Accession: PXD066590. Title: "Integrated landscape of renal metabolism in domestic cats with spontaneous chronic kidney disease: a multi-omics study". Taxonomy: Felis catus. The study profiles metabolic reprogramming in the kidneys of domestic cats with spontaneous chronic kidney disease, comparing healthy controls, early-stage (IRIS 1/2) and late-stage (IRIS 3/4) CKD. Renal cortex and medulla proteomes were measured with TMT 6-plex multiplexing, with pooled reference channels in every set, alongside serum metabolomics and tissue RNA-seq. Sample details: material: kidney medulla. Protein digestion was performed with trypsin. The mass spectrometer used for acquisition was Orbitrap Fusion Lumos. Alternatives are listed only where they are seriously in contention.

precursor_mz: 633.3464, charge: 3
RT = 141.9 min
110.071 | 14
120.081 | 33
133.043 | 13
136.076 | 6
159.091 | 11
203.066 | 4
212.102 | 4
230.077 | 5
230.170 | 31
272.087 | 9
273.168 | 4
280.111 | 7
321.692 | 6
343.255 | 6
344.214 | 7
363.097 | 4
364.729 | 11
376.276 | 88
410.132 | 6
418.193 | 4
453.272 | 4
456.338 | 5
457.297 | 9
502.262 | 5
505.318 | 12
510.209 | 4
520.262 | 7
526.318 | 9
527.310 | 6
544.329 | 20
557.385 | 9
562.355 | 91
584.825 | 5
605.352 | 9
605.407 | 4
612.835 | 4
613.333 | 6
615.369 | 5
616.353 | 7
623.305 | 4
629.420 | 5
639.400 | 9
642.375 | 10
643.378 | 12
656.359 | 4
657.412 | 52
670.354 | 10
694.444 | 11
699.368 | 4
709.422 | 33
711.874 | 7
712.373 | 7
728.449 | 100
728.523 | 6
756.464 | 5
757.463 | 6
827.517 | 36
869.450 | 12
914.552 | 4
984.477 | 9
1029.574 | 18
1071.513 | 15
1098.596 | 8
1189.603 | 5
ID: (+229.16)-NLSLAVSDC(+57.02)FWK(+229.16)
ID confidence: 0.99
Mods: a TMT 6/10/11-plex tag on the N-terminus, carbamidomethylation on C9 and a TMT 6/10/11-plex tag on K12 | Chemical formula: C81[13C]8H138N18[15N]2O23S | Calculated mass: 1897.0174 Da | Intensity explained: 70% | Order not fixed by the main ion series: none
Peak annotations: 376.276 y1+; 562.355 y2+; 709.422 y3+; 869.450 y4+; 984.477 y5+; 1071.513 y6+; 344.214 b1+; 457.297 b2+; 544.329 b3+; 657.412 b4+; 728.449 b5+; 827.517 b6+; 914.552 b7+; 1029.574 b8+; 1189.603 b9+; 273.168 y2-NH3++; 526.318 b3-H2O+; 639.400 b4-H2O+; 629.420 a4+; 203.066 internal SD; 363.097 internal SDC(+57.02); 120.081 imm F; 133.043 imm C(cam); 159.091 imm W; 230.170 tag ion